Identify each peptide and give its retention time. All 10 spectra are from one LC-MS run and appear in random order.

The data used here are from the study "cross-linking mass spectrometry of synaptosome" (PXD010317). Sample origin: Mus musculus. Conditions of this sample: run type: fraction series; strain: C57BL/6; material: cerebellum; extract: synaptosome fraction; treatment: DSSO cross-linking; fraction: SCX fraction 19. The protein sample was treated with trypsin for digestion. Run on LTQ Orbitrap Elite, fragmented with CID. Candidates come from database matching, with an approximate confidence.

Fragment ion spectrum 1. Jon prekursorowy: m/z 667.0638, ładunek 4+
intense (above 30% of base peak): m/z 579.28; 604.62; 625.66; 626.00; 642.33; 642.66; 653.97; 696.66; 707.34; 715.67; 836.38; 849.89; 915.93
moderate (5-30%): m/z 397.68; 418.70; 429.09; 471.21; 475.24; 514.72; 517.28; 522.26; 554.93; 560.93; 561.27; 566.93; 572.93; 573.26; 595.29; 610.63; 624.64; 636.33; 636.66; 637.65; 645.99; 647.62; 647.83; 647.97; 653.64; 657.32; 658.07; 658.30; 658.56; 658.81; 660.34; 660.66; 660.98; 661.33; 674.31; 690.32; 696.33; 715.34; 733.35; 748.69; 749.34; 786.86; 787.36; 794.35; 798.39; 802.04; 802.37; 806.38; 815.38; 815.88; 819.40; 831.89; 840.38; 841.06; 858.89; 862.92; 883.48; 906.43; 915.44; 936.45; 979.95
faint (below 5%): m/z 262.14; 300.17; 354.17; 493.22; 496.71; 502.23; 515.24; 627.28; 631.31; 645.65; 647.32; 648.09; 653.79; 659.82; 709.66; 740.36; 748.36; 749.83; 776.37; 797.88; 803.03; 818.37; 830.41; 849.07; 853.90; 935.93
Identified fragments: 262.14 (y2), 522.26 (y4), 579.28 (y5), 707.34 (y6), 354.17 (y6++), 836.38 (y7), 418.70 (y7++), 475.24 (y8++), 631.31 (y12++), 659.82 (y13++), 819.40 (y15++), 862.92 (y16++), 936.45 (y17++), 624.64 (y17+++), 794.35 (b9), 397.68 (b9++), 471.21 (b10++), 514.72 (b11++), 674.31 (b13++), 786.86 (b16++), 815.38 (b17++), 858.89 (b18++), 572.93 (b18+++), 915.44 (b19++), 610.63 (b19+++), 979.95 (b20++), 653.64 (b20+++), 696.33 (b21+++), 715.34 (b22+++), 802.04 (b24+++), 840.38 (b25+++), 561.27 (y5-H2O), 690.32 (y6-NH3), 818.37 (y7-H2O), 853.90 (y16-H2O++), 806.38 (b17-H2O++), 849.89 (b18-H2O++), 906.43 (b19-H2O++), 573.26 (b18+++ 13C), 696.66 (b21+++ 13C), 715.67 (b22+++ 13C), 787.36 (b16++ 13C), 802.37 (b24+++ 13C), 815.88 (b17++ 13C), 915.93 (b19++ 13C)
Possible sequences:
#1 LHGGAGDADFSYRGPAGSIEQGPYDK - confident
RT (min): 83.1

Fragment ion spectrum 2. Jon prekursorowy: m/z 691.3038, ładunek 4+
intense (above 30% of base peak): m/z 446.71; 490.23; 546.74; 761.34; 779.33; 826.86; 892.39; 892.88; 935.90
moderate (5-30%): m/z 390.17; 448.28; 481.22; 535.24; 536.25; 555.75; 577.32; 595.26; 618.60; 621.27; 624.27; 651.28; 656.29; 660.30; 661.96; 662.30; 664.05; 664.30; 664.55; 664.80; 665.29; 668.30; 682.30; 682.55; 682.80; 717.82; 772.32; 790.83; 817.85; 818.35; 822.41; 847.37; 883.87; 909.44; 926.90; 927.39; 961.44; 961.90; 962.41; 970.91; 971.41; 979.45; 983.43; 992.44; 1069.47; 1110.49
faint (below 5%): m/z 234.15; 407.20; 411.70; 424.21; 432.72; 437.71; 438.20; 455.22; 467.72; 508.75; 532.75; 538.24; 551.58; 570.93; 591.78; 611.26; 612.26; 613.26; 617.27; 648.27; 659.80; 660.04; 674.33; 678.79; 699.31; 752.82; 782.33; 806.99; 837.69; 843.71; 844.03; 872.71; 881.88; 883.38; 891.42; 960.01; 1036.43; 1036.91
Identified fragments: 234.15 (y2), 448.28 (y4), 577.32 (y5), 822.41 (y7), 411.70 (y7++), 909.44 (y8), 455.22 (y8++), 1069.47 (y9), 535.24 (y9++), 591.78 (y10++), 717.82 (y12++), 761.34 (y13++), 826.86 (y14++), 551.58 (y14+++), 595.26 (y15+++), 935.90 (y16++), 624.27 (y16+++), 992.44 (y17++), 661.96 (y17+++), 407.20 (b3), 536.25 (b4), 651.28 (b5), 779.33 (b6), 390.17 (b6++), 446.71 (b7++), 979.45 (b8), 490.23 (b8++), 1110.49 (b9), 555.75 (b9++), 621.27 (b10++), 790.83 (b13++), 847.37 (b14++), 927.39 (b15++), 618.60 (b15+++), 970.91 (b16++), 1036.43 (b17++), 772.32 (b19+++), 872.71 (b22+++), 674.33 (y6-NH3), 891.42 (y8-H2O), 752.82 (y13-NH3++), 817.85 (y14-H2O++), 818.35 (y14-NH3++), 883.38 (y15-H2O++), 883.87 (y15-NH3++), 926.90 (y16-H2O++), 983.43 (y17-H2O++), 437.71 (b7-H2O++), 438.20 (b7-NH3++), 961.44 (b8-H2O), 481.22 (b8-H2O++), 546.74 (b9-H2O++), 612.26 (b10-H2O++), 961.90 (b16-H2O++), 662.30 (y17+++ 13C), 971.41 (b16++ 13C)
Possible sequences:
#1 RSYEDQLSMMSDHLC[+57.0215]SMNETLSK - confident
RT (min): 115.1

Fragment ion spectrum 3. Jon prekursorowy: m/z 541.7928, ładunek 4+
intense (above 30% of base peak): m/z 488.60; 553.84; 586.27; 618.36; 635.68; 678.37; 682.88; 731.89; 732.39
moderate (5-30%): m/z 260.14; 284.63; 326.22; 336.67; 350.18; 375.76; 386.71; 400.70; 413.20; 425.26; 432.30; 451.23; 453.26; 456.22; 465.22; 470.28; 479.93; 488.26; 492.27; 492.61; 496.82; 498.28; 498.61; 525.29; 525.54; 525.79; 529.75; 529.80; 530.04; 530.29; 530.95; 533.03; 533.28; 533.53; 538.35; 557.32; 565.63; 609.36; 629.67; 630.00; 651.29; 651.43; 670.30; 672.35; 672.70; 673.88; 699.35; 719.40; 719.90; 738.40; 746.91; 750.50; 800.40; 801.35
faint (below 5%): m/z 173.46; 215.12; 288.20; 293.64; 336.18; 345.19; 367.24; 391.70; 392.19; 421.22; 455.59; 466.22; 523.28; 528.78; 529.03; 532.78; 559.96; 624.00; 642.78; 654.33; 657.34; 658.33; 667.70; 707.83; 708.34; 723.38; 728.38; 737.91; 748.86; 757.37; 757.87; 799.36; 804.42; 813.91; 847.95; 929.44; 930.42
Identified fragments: 288.20 (y2), 425.26 (y3), 538.35 (y4), 651.43 (y5), 326.22 (y5++), 750.50 (y6), 375.76 (y6++), 432.30 (y7++), 496.82 (y8++), 553.84 (y9++), 618.36 (y10++), 682.88 (y11++), 455.59 (y11+++), 746.91 (y12++), 498.28 (y12+++), 804.42 (y13++), 847.95 (y14++), 565.63 (y14+++), 635.68 (y16+++), 678.37 (y17+++), 260.14 (b2), 470.28 (b4), 557.32 (b5), 672.35 (b6), 336.67 (b6++), 800.40 (b7), 400.70 (b7++), 929.44 (b8), 465.22 (b8++), 529.75 (b9++), 651.29 (b11++), 707.83 (b12++), 757.37 (b13++), 813.91 (b14++), 609.36 (y10-H2O++), 673.88 (y11-H2O++), 737.91 (y12-H2O++), 738.40 (y12-NH3++), 453.26 (b4-NH3), 654.33 (b6-H2O), 391.70 (b7-H2O++), 392.19 (b7-NH3++), 456.22 (b8-H2O++), 642.78 (b11-NH3++), 748.86 (b13-NH3++), 413.20 (int(PISD)), 670.30 (int(PISDQE)), 498.61 (y12+++ 13C), 708.34 (b12++ 13C), 757.87 (b13++ 13C)
Possible sequences:
#1 MKPISDQEENELVILHLR - confident
RT (min): 112.7

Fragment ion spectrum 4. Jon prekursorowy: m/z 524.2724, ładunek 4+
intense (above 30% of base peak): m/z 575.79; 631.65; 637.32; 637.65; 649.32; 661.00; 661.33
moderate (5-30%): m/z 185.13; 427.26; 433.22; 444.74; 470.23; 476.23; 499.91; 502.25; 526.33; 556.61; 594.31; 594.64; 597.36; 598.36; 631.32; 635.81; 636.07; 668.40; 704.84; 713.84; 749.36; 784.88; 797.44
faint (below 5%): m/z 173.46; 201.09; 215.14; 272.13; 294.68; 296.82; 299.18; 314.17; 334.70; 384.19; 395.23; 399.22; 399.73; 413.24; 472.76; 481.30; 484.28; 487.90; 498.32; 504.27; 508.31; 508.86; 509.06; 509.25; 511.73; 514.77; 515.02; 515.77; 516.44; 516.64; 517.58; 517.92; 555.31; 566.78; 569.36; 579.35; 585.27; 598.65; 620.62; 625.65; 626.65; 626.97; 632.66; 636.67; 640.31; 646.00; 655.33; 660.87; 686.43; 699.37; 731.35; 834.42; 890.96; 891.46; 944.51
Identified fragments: 294.68 (y4++), 444.74 (y7++), 296.82 (y7+++), 502.25 (y8++), 575.79 (y9++), 384.19 (y9+++), 649.32 (y10++), 433.22 (y10+++), 713.84 (y11++), 476.23 (y11+++), 749.36 (y12++), 499.91 (y12+++), 784.88 (y13++), 834.42 (y14++), 556.61 (y14+++), 890.96 (y15++), 594.31 (y15+++), 637.32 (y16+++), 661.00 (y17+++), 185.13 (b2), 314.17 (b3), 427.26 (b4), 526.33 (b5), 597.36 (b6), 668.40 (b7), 797.44 (b8), 944.51 (b9), 566.78 (y9-H2O++), 640.31 (y10-H2O++), 704.84 (y11-H2O++), 508.31 (b5-H2O), 579.35 (b6-H2O), 201.09 (int(AE)), 272.13 (int(AAE)), 413.24 (int(AELV)), 594.64 (y15+++ 13C), 637.65 (y16+++ 13C), 661.33 (y17+++ 13C), 891.46 (y15++ 13C)
Possible sequences:
#1 IAELVAAEFFDQGDRERK - confident
RT (min): 118.5

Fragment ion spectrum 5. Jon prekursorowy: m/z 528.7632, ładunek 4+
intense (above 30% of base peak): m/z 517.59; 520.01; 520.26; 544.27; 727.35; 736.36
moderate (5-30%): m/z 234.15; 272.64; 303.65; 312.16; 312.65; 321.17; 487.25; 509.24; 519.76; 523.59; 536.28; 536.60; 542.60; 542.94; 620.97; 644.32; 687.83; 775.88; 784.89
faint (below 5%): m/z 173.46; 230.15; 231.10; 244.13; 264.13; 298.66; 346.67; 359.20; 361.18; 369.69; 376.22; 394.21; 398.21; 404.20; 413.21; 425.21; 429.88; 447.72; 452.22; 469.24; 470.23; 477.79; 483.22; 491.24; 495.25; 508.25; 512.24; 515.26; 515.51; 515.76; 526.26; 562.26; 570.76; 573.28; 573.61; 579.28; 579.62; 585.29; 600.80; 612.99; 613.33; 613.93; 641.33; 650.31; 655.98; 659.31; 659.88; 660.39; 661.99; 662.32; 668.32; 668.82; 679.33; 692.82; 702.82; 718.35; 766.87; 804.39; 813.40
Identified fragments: 234.15 (y2), 398.21 (y6++), 536.28 (y8++), 600.80 (y9++), 644.32 (y10++), 429.88 (y10+++), 687.83 (y11++), 736.36 (y12++), 491.24 (y12+++), 784.89 (y13++), 523.59 (y13+++), 813.40 (y14++), 542.60 (y14+++), 585.29 (y15+++), 661.99 (y17+++), 230.15 (b2), 359.20 (b3), 487.25 (b4), 244.13 (b4++), 544.27 (b5), 272.64 (b5++), 641.33 (b6), 321.17 (b6++), 369.69 (b7++), 413.21 (b8++), 655.98 (b17+++), 727.35 (y12-H2O++), 775.88 (y13-H2O++), 804.39 (y14-H2O++), 469.24 (b4-H2O), 470.23 (b4-NH3), 526.26 (b5-H2O), 264.13 (b5-NH3++), 312.16 (b6-H2O++), 312.65 (b6-NH3++), 361.18 (b7-NH3++), 404.20 (b8-H2O++), 447.72 (b9-H2O++), 512.24 (b10-H2O++), 613.33 (a6), 231.10 (int(TE)), 562.26 (int(FERE)), 542.94 (y14+++ 13C), 662.32 (y17+++ 13C)
Possible sequences:
#1 KTEQGPPSSEYIFERESK - confident
RT (min): 72.2

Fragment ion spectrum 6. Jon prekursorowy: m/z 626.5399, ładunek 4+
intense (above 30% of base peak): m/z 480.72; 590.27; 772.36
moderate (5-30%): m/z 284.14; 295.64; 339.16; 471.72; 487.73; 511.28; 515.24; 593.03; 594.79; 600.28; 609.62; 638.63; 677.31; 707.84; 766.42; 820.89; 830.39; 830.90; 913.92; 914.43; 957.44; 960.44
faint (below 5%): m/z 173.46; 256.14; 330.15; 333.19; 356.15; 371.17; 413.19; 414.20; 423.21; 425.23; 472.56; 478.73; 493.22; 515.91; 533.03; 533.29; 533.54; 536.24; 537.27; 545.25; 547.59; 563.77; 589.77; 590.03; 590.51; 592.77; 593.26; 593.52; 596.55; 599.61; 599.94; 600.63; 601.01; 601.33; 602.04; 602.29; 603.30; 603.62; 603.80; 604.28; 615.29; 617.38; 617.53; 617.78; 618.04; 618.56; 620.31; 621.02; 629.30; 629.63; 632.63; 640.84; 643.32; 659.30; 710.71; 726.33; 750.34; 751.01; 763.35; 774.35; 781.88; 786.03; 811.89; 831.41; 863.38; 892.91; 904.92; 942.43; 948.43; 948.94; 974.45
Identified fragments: 333.19 (y3), 493.22 (y4), 590.27 (y5), 295.64 (y5++), 677.31 (y6), 339.16 (y6++), 863.38 (y7), 960.44 (y8), 480.72 (y8++), 545.25 (y9++), 537.27 (b10++), 594.79 (b11++), 643.32 (b12++), 707.84 (b13++), 772.36 (b14++), 515.24 (b14+++), 820.89 (b15++), 547.59 (b15+++), 913.92 (b16++), 609.62 (b16+++), 957.44 (b17++), 638.63 (b17+++), 659.30 (y6-H2O), 330.15 (y6-H2O++), 942.43 (y8-H2O), 471.72 (y8-H2O++), 536.24 (y9-H2O++), 478.73 (b9-H2O++), 763.35 (b14-H2O++), 904.92 (b16-H2O++), 948.43 (b17-H2O++), 256.14 (int(PW-CO)), 284.14 (int(PW)), 356.15 (int(PEE)), 371.17 (int(PWS)), 914.43 (b16++ 13C)
Possible sequences:
#1 HVMAPVMAHVDPEEPWSPC[+57.0215]SAR - confident
RT (min): 97.4

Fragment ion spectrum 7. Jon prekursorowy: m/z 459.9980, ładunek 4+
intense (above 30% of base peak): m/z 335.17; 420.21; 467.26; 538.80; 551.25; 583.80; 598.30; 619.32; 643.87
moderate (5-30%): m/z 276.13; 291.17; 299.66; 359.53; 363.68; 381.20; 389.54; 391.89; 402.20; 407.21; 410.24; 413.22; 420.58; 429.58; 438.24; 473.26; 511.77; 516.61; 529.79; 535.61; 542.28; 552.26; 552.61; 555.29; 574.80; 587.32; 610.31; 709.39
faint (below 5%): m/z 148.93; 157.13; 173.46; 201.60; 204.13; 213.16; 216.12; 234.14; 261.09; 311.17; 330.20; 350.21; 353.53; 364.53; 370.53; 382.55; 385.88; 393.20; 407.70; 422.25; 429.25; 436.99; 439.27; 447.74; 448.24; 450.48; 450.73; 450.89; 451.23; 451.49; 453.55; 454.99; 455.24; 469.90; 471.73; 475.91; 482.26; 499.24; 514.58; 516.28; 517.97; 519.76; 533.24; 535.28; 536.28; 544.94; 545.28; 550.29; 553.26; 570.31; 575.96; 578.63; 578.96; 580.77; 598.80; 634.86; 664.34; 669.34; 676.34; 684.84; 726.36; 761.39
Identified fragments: 204.13 (y2), 291.17 (y3), 420.21 (y4), 551.25 (y5), 276.13 (y5++), 664.34 (y6), 761.39 (y7), 381.20 (y7++), 542.28 (y15+++), 213.16 (b2), 482.26 (b9++), 538.80 (b10++), 359.53 (b10+++), 587.32 (b11++), 391.89 (b11+++), 643.87 (b12++), 429.58 (b12+++), 709.39 (b13++), 473.26 (b13+++), 516.28 (b14+++), 402.20 (y4-H2O), 201.60 (y4-H2O++), 533.24 (y5-H2O), 529.79 (b10-H2O++), 634.86 (b12-H2O++), 261.09 (int(ME)), 516.61 (b14+++ 13C)
Possible sequences:
#1 LVERGSPHSLPLMESGK - confident
RT (min): 71.4

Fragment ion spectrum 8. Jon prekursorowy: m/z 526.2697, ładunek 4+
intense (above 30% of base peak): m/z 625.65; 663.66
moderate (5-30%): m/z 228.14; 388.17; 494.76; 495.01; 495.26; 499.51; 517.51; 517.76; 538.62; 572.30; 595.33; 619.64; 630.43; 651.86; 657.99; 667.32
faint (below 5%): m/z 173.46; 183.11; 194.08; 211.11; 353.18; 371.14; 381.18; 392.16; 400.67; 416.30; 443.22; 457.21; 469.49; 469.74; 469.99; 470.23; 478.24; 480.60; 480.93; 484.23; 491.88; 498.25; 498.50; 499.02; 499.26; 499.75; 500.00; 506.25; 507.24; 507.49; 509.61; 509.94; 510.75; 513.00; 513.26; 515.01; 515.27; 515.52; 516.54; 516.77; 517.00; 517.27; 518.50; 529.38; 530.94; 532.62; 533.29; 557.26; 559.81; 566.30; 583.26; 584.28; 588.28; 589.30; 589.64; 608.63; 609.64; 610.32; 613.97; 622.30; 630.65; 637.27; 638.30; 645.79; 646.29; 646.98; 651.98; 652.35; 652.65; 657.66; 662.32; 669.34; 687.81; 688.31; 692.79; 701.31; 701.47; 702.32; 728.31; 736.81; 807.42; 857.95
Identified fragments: 416.30 (y3), 529.38 (y4), 630.43 (y5), 701.47 (y6), 559.81 (y9++), 595.33 (y10++), 651.86 (y11++), 480.60 (y12+++), 509.61 (y13+++), 807.42 (y14++), 538.62 (y14+++), 857.95 (y15++), 572.30 (y15+++), 625.65 (y16+++), 469.49 (y16++++), 663.66 (y17+++), 228.14 (b2), 388.17 (b3), 400.67 (b7++), 457.21 (b8++), 557.26 (b10++), 637.27 (b11++), 736.81 (b13++), 652.65 (b17+++), 211.11 (b2-NH3), 371.14 (b3-NH3), 392.16 (b7-NH3++), 692.79 (b12-NH3++), 728.31 (b13-NH3++), 469.74 (y16++++ 13C), 480.93 (y12+++ 13C), 509.94 (y13+++ 13C)
Possible sequences:
#1 LNC[+57.0215]TSSHLAEC[+57.0215]QATLLRK - confident
RT (min): 68.8

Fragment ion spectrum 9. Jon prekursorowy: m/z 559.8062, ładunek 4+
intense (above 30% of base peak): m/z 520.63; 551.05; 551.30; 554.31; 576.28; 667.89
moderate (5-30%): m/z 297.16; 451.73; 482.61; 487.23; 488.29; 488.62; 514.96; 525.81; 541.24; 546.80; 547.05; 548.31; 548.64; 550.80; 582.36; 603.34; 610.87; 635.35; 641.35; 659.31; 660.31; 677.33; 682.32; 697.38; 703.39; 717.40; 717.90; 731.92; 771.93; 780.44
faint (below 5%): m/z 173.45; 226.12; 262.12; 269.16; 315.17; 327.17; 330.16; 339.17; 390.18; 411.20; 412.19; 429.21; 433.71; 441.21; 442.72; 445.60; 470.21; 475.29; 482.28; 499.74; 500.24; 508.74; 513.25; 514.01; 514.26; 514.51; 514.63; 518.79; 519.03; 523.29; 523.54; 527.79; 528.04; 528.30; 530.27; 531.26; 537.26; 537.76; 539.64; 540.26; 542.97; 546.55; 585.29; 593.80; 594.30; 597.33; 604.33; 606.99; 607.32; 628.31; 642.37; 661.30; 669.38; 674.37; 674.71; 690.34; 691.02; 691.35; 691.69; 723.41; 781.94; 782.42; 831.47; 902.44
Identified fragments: 475.29 (y8++), 525.81 (y9++), 582.36 (y10++), 610.87 (y11++), 667.89 (y12++), 445.60 (y12+++), 731.92 (y13++), 780.44 (y14++), 520.63 (y14+++), 554.31 (y15+++), 603.34 (y16+++), 641.35 (y17+++), 674.37 (y18+++), 703.39 (y19+++), 527.79 (y19++++), 315.17 (b4), 429.21 (b5), 576.28 (b6), 677.33 (b7), 902.44 (b9), 723.41 (y13-NH3++), 771.93 (y14-NH3++), 297.16 (b4-H2O), 411.20 (b5-H2O), 412.19 (b5-NH3), 659.31 (b7-H2O), 660.31 (b7-NH3), 226.12 (int(PQ)), 262.12 (int(NF)), 327.17 (int(TPQ)), 441.21 (int(TPQN)), 528.04 (y19++++ 13C), 674.71 (y18+++ 13C)
Possible sequences:
#1 GASVNFTPQNGITPLHIASRR - confident
RT (min): 93.3

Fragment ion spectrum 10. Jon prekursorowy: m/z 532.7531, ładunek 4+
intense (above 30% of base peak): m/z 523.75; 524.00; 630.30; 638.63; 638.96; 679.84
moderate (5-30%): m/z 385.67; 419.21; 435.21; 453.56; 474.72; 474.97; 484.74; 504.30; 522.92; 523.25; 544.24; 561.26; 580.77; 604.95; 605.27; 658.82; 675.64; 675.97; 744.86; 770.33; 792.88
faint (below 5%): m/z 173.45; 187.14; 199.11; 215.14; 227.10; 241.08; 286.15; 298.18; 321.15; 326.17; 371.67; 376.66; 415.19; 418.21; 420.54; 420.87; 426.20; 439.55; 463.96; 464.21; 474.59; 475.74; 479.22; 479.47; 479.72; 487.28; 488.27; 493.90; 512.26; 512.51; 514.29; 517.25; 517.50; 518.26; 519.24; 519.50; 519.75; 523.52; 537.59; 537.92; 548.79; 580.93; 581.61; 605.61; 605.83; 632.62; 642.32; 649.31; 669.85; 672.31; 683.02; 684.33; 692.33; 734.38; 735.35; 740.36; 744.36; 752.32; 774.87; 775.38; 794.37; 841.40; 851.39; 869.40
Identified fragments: 523.25 (y8++), 580.77 (y9++), 630.30 (y10++), 420.54 (y10+++), 679.84 (y11++), 453.56 (y11+++), 744.36 (y12++), 792.88 (y13++), 286.15 (b2), 415.19 (b3), 544.24 (b4), 321.15 (b5++), 770.33 (b6), 385.67 (b6++), 869.40 (b7), 435.21 (b7++), 484.74 (b8++), 794.37 (y6-NH3), 735.35 (y12-H2O++), 752.32 (b6-H2O), 376.66 (b6-H2O++), 851.39 (b7-H2O), 426.20 (b7-H2O++), 475.74 (b8-H2O++), 326.17 (int(PEV)), 420.87 (y10+++ 13C), 744.86 (y12++ 13C)
Possible sequences:
#1 REEEPEVVDSFDTERYK - confident
RT (min): 81.2